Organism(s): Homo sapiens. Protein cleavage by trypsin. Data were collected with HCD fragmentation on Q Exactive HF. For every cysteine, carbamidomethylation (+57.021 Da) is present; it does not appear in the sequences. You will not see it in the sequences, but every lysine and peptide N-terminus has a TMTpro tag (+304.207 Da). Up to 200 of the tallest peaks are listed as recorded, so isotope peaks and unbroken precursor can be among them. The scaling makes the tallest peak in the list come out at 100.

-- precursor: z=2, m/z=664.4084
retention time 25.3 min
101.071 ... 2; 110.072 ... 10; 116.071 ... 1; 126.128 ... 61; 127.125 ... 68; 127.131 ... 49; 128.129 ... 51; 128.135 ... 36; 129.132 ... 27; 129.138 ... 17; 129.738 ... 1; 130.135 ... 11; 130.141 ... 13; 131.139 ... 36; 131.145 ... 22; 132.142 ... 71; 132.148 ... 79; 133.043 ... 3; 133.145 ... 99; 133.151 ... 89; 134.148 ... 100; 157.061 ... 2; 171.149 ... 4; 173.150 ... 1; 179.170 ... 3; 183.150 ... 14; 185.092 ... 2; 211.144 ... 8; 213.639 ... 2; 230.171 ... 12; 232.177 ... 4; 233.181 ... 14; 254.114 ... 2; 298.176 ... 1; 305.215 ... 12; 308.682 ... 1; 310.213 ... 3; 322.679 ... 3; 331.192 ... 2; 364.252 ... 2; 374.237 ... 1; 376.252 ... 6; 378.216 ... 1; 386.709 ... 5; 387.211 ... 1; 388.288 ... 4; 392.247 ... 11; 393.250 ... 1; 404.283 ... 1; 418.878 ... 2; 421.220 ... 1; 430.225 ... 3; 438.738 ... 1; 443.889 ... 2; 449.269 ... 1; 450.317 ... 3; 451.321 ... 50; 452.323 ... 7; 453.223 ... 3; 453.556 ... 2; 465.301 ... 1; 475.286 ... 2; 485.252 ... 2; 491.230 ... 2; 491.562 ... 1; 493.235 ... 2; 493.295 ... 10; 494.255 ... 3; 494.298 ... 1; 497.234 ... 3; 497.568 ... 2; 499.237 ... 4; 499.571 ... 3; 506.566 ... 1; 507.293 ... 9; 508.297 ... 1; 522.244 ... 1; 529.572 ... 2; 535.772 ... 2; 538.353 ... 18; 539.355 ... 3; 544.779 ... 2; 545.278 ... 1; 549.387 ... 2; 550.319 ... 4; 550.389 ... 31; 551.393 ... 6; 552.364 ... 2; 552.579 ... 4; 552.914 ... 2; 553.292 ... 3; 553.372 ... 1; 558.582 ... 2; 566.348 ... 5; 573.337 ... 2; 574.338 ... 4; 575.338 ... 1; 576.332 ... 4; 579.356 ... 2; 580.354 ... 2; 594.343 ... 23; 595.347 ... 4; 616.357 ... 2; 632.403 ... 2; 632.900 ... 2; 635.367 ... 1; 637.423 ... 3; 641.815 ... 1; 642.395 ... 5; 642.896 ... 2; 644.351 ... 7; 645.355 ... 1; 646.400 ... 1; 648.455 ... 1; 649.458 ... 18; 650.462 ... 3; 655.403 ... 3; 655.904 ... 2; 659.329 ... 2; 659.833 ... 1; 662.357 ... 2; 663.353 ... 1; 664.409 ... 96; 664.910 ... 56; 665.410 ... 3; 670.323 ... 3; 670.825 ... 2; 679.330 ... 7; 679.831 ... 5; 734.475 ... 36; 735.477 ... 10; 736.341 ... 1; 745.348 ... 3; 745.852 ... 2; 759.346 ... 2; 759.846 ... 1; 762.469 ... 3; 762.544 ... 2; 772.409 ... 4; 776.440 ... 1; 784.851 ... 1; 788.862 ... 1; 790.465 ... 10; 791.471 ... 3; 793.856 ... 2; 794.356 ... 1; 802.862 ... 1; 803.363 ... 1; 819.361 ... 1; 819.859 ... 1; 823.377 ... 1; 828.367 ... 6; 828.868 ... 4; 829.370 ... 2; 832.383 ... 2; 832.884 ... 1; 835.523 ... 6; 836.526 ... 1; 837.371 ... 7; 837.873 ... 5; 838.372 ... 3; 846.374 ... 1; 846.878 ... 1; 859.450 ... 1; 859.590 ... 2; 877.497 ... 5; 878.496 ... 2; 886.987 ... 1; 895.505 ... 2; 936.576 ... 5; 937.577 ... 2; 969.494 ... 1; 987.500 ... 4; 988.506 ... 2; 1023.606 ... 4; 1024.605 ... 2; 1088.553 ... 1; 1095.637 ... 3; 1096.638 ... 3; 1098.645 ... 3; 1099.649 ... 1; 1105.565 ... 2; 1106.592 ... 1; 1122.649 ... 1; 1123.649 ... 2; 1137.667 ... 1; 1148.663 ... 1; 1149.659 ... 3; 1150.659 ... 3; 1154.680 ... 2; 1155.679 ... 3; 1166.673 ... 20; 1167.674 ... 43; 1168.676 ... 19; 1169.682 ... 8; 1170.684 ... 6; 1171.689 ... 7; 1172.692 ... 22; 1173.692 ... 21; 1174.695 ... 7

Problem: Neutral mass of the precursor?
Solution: 1326.802 Da, obtained as 2 × (m/z − 1.00728).

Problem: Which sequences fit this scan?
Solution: STTPVSK [high, 99%]

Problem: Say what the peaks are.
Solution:
* 126.128 = reporter ion
* 127.125 = reporter ion
* 127.131 = reporter ion
* 128.129 = reporter ion
* 128.135 = reporter ion
* 129.132 = reporter ion
* 129.138 = reporter ion
* 130.135 = reporter ion
* 130.141 = reporter ion
* 131.139 = reporter ion
* 131.145 = reporter ion
* 132.142 = reporter ion
* 132.148 = reporter ion
* 133.145 = reporter ion
* 133.151 = reporter ion
* 134.148 = reporter ion
* 298.176 = int(TPV)
* 305.215 = intact tag
* 364.252 = a1
* 392.247 = b1
* 393.250 = b1 iso1
* 451.321 = y1
* 452.323 = y1 iso1
* 465.301 = a2
* 475.286 = b2-18
* 493.295 = b2
* 494.298 = b2 iso1
* 538.353 = y2
* 539.355 = y2 iso1
* 566.348 = a3
* 576.332 = b3-18
* 594.343 = b3
* 595.347 = b3 iso1
* 637.423 = y3
* 655.403 = p-18^2
* 655.904 = p-18^2 iso1
* 664.409 = p^2
* 664.910 = p^2 iso1
* 665.410 = p^2 iso2
* 734.475 = y4
* 735.477 = y4 iso1
* 762.469 = a5
* 790.465 = b5
* 791.471 = b5 iso1
* 835.523 = y5
* 836.526 = y5 iso1
* 877.497 = b6
* 878.496 = b6 iso1
* 936.576 = y6
* 937.577 = y6 iso1

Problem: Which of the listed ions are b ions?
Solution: b1, b2, b3, b5 and b6.

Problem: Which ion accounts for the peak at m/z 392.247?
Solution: The ion at m/z 392.247 is b1, corresponding to the first residue (S), charge 1+.